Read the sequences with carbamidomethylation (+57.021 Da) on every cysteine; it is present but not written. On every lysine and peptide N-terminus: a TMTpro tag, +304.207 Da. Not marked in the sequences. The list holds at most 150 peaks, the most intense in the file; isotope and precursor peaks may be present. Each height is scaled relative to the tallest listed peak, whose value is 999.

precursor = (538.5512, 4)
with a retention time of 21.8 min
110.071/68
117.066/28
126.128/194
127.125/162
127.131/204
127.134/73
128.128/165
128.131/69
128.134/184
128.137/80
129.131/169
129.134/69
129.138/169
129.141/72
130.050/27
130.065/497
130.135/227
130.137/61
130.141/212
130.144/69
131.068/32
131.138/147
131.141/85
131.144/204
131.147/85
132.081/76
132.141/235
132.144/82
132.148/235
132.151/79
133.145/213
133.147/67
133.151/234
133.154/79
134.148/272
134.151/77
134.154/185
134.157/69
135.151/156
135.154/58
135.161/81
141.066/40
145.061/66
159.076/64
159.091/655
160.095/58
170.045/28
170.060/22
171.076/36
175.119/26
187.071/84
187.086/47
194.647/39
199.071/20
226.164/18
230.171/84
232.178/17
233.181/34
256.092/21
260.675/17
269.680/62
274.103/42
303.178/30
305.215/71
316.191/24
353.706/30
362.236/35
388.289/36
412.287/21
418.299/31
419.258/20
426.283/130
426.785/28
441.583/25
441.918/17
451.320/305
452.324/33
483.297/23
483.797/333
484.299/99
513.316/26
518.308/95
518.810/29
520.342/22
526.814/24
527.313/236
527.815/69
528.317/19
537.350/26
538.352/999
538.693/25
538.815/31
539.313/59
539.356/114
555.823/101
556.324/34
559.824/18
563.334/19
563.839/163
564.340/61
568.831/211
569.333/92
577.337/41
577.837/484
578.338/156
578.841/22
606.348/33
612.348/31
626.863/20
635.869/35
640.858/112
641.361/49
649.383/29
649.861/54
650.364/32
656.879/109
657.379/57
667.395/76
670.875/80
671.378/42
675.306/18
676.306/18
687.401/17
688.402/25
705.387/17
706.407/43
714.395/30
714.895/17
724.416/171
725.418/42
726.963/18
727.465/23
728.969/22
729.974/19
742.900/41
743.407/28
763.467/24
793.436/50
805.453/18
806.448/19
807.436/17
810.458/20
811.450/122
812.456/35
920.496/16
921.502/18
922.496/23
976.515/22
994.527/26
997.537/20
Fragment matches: y1 = 451.320; y1++ = 226.164; y2++ = 269.680; y3 = 667.395; y4 = 724.416; y5 = 811.450; y6 = 997.537; b1 = 362.236; b2 = 419.258; b3++ = 426.283; b4++ = 483.797; b5++ = 527.313; b6++ = 577.837; b7++ = 670.875; b8++ = 714.395; b9++ = 742.900; y2-H2O = 520.342; y2-H2O++ = 260.675; y3-H2O = 649.383; y4-H2O = 706.407; y4-H2O++ = 353.706; y5-H2O = 793.436; b5-H2O++ = 518.308; b6-H2O++ = 568.831; b8-H2O++ = 705.387; int SG-CO = 117.066; int SG = 145.061; int GE-CO = 159.076; int GE = 187.071; int SGE-H2O = 256.092; int SGE = 274.103; Imm-W = 159.091; intact tag = 305.215; reporter = 126.128; reporter = 127.125; reporter = 127.131; reporter = 127.134; reporter = 128.128; reporter = 128.131; reporter = 128.134; reporter = 128.137; reporter = 129.131; reporter = 129.134; reporter = 129.138; reporter = 129.141; reporter = 130.135; reporter = 130.137; reporter = 130.141; reporter = 130.144; reporter = 131.138; reporter = 131.141; reporter = 131.144; reporter = 131.147; reporter = 132.141; reporter = 132.144; reporter = 132.148; reporter = 132.151; reporter = 133.145; reporter = 133.147; reporter = 133.151; reporter = 133.154; reporter = 134.148; reporter = 134.151; reporter = 134.154; reporter = 134.157; reporter = 135.151; reporter = 135.154; reporter = 135.161; Imm-W isotope = 160.095; b3++ isotope = 426.785; y1 isotope = 452.324; b4++ isotope = 484.299; b5-H2O++ isotope = 518.810; b5++ isotope = 527.815; b5++ 2nd isotope = 528.317; b6-H2O++ isotope = 569.333; b6++ isotope = 578.338; b6++ 2nd isotope = 578.841; b7++ isotope = 671.378; b8++ isotope = 714.895; y4 isotope = 725.418; b9++ isotope = 743.407; y5 isotope = 812.456
Best candidate: GGKN(deam)STWSGESK
Match probability: 0.99
PTMs: deamidation on N4 | Calculated mass: 2150.1789 Da | Error: -1.5 ppm | Backbone bonds with an ion: 11 of 11 | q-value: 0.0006 | From protein: Nucleolin (NCL, P19338) | Order not fixed by the main ion series: none

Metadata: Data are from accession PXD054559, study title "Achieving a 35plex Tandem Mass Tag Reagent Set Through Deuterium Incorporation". Sampled organism(s): Homo sapiens. Sample details: material: cells. The protease here was trypsin. Which fragmentation method? HCD.